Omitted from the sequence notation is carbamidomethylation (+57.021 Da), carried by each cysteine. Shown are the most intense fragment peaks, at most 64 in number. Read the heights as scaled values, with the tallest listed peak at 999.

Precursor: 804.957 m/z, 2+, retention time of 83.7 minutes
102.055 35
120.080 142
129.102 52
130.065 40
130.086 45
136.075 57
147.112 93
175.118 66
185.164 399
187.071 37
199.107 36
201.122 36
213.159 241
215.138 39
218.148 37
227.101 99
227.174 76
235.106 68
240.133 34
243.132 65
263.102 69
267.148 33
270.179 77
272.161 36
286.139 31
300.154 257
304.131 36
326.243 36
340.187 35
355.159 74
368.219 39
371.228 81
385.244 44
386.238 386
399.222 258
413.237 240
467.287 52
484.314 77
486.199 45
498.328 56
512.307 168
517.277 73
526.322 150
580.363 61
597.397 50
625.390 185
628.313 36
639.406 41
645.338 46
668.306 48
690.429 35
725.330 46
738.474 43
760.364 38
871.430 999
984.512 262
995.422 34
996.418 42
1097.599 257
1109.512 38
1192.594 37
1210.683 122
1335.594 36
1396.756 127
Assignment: VIGEILLPEQMPAAK
Assignment confidence: 99%
Formula: C73H125N17O21S
Theoretical neutral mass: 1607.8957 Da
Matched intensity: 79%
Bonds covered: 11 of 14
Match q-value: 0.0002
Residues whose order the peaks leave open: V1-I2, P8-E9, P12-A13
Identified fragments: 102.055 imm(E), 129.102 y1-18, 130.086 y1-17, 147.112 y1, 185.164 a2, 187.071 int. GE, 199.107 int. PE-28, 201.122 y2-17, 213.159 b2, 215.138 int. EI-28, 218.148 y2, 227.101 int. PE, 227.174 int. IL, 240.133 int. PAA, 243.132 int. EI, 270.179 b3, 272.161 y3-17, 300.154 int. IGE, 340.187 int. LPE, 355.159 int. PEQ, 371.228 a4, 386.238 y4, 399.222 b4, 413.237 int. IGEI, 484.314 a5, 486.199 int. PEQM, 512.307 b5, 517.277 y5, 597.397 a6, 625.390 b6, 628.313 y6-17, 645.338 y6, 738.474 b7, 871.430 y8, 984.512 y9, 1097.599 y10, 1210.683 y11, 1396.756 y13

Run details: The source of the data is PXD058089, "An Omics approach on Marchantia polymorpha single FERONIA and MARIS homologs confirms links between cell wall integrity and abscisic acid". The sample analysed here came from Marchantia polymorpha. Proteolytic enzyme: trypsin. Tandem mass spectra were obtained on Q Exactive Plus by means of HCD fragmentation.